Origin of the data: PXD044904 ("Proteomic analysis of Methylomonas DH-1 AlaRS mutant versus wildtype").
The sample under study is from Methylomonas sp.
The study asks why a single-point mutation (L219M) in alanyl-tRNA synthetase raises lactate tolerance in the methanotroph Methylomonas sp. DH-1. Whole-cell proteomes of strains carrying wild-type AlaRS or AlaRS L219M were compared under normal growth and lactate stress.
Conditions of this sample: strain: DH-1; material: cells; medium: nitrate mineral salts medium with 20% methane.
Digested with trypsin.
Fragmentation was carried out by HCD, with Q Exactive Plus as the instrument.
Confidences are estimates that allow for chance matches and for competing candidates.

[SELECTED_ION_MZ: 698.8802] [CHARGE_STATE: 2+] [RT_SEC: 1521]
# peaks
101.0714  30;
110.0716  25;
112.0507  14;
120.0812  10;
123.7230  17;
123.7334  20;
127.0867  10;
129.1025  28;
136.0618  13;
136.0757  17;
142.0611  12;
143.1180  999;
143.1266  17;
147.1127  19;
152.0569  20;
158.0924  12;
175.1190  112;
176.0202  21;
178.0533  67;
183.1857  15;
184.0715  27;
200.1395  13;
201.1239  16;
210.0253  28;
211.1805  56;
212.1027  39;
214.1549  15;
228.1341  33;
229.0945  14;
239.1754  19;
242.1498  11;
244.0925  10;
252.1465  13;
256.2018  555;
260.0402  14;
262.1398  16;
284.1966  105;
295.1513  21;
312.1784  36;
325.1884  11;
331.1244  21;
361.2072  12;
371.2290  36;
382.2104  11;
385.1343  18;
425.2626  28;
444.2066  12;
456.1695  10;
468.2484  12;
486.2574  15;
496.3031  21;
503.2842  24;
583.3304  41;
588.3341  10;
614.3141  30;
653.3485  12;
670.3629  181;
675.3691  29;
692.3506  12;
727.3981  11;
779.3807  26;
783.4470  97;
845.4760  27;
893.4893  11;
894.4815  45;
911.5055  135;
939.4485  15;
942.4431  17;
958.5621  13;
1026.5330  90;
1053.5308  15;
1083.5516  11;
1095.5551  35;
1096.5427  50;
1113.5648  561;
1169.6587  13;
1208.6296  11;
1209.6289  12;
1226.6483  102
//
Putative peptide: (cam)-IISDQISSALHR
Reliability: 0.85
PTMs: carbamidomethylation on the N-terminus
Calculated mass: 1395.7470 Da
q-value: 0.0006
Source protein: FlgO domain-containing protein (A1356_12130, A0A177N9D4)
Order not fixed by the main ion series: none
Peaks accounted for: y1 at 175.1190, y2 at 312.1784, y3 at 425.2626, y4 at 496.3031, y5 at 583.3304, y6 at 670.3629, y7 at 783.4470, y8 at 911.5055, y9 at 1026.5330, y10 at 1113.5648, y11 at 1226.6483, b2 at 284.1966, b3 at 371.2290, b4 at 486.2574, b5 at 614.3141, b6 at 727.3981, y1-NH3 at 158.0924, y2-NH3 at 295.1513, y8-H2O at 893.4893, y8-NH3 at 894.4815, y10-H2O at 1095.5551, y10-NH3 at 1096.5427, y11-H2O at 1208.6296, y11-NH3 at 1209.6289, b4-H2O at 468.2484, a1 at 143.1180, a2 at 256.2018, int. IS at 201.1239, int. QI-CO at 214.1549, int. QI at 242.1498, int. DQ at 244.0925, int. SDQ at 331.1244, int. ISDQ at 444.2066, imm Q at 101.0714, imm H at 110.0716